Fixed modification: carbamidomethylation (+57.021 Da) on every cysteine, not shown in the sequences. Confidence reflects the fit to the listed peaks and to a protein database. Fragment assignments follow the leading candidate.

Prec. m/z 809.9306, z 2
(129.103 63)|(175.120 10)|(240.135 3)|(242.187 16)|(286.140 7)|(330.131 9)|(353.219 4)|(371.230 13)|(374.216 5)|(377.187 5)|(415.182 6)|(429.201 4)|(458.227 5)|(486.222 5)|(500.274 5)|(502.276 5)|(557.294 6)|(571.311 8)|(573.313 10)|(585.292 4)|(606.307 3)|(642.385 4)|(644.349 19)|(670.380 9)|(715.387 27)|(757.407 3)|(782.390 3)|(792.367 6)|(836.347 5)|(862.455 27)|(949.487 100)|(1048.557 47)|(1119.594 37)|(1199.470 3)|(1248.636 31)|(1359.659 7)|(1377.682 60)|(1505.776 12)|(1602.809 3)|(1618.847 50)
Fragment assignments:
175.120 y1 +R
374.216 y3 +AQ
502.276 y4 +Q
573.313 y5 +A
644.349 y6 +A
715.387 y7 +A
862.455 y8 +F
949.487 y9 +S
1048.557 y10 +V
1119.594 y11 +A
1248.636 y12 +E
1377.682 y13 +E
1505.776 y14 +K
242.187 b2 +LK
371.230 b3 +E
500.274 b4 +E
571.311 b5 +A
670.380 b6 +V
757.407 b7 +S
1359.659 y13-18
353.219 b3-18
642.385 a6
330.131 int(EEA)
429.201 int(EEAV)
458.227 int(KEEA)
ID: LKEEAVSFAAAQAQR 99%
Modified residues: none | Matched intensity: 73% | Protein: Polyketide cyclase / dehydrase and lipid transport (SRIMR7_32495, A0ABY3Z9U3) | Location: 26-40 | Organism: Streptomyces rimosus | Order not fixed by the main ion series: A13-Q14

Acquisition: Sample source (organism): Streptomyces rimosus subsp. rimosus. Conditions of this sample: material: cells. The protease used was trypsin. Instrument = Q Exactive HF. Fragment m/z values are singly charged equivalents where a charge could be assigned, and as recorded otherwise.